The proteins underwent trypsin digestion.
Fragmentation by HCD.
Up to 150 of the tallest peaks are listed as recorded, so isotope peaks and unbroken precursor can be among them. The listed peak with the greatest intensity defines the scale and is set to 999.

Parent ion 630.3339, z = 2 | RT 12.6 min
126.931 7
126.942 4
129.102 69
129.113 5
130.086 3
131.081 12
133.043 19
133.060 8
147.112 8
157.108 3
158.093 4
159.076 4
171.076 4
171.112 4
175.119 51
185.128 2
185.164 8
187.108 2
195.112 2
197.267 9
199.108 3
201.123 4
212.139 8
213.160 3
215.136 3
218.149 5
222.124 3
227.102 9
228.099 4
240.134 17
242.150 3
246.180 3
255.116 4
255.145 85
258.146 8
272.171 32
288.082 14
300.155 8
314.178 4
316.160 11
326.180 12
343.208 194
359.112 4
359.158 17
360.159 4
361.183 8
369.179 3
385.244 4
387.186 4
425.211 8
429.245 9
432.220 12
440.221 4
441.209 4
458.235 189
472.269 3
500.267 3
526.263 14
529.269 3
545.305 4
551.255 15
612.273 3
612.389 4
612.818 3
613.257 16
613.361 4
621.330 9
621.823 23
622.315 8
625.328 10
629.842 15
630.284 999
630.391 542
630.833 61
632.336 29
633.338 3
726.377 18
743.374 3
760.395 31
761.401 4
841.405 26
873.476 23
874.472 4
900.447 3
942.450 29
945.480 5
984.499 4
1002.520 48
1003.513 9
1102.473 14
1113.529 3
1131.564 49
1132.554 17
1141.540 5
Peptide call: KEELQSIAGER
P(correct): 99%
Modifications: none
Explained intensity: 12%
Bond coverage: 9 of 10
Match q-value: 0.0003
Measured neutral mass: 1258.653 Da
Stretches of unproven order: G9-E10
Ion assignments: 129.11 is imm. R | 157.11 is y1-H2O | 158.09 is y1-NH3 | 175.12 is y1 | 240.13 is b2-H2O | 242.15 is internal IAG | 258.15 is b2 | 361.18 is y3 | 369.18 is b3-H2O | 387.19 is b3 | 432.22 is y4 | 500.27 is b4 | 545.31 is y5 | 621.33 is precursor-H2O++ | 621.82 is precursor-NH3++ | 632.34 is y6 | 633.34 is y6 iso1 | 743.37 is y7-NH3 | 760.40 is y7 | 761.40 is y7 iso1 | 873.48 is y8 | 874.47 is y8 iso1 | 1002.52 is y9 | 1131.56 is y10